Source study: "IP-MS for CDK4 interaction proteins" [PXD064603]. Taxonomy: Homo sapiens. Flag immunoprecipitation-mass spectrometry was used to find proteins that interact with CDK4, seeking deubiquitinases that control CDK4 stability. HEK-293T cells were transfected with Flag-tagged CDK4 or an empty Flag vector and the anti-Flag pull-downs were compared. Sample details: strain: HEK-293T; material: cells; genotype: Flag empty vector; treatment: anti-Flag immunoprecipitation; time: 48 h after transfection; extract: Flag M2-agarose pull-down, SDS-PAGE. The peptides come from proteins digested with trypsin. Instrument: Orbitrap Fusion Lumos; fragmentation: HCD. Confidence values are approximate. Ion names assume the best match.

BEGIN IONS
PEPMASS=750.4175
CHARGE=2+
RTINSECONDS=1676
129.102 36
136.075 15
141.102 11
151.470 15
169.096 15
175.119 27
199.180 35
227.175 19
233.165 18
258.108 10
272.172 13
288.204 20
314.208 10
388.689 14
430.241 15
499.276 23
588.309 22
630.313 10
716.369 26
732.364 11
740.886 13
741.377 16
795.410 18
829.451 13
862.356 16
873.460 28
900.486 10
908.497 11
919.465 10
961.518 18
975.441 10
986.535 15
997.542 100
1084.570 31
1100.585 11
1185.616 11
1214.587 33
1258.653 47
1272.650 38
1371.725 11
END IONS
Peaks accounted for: y1 175.119, y2 272.172, y7 873.460, y8 986.535, y9 1100.585, y11 1258.653, y12 1371.725
Candidates:
#1 KIGTNLSLIQC[Carbamidomethyl]PR (90%)
Mods: carbamidomethylation on C11
Chemical formula: C64H114N20O19S
Source protein: Mitochondrial fission regulator 1 (MTFR1, Q15390)
Location: 39-51
Residues whose order the peaks leave open: G3-T4, S7-C11
Another precursor seems to contribute: LLSTSPALQGTPASR (2+, m/z 749.91): b2 227.175, b3 314.208, y4 430.241, y6 588.309, y7 716.369, y8 829.451, y9 900.486, y10 997.542, y11 1084.570, y12 1185.616, y13 1272.650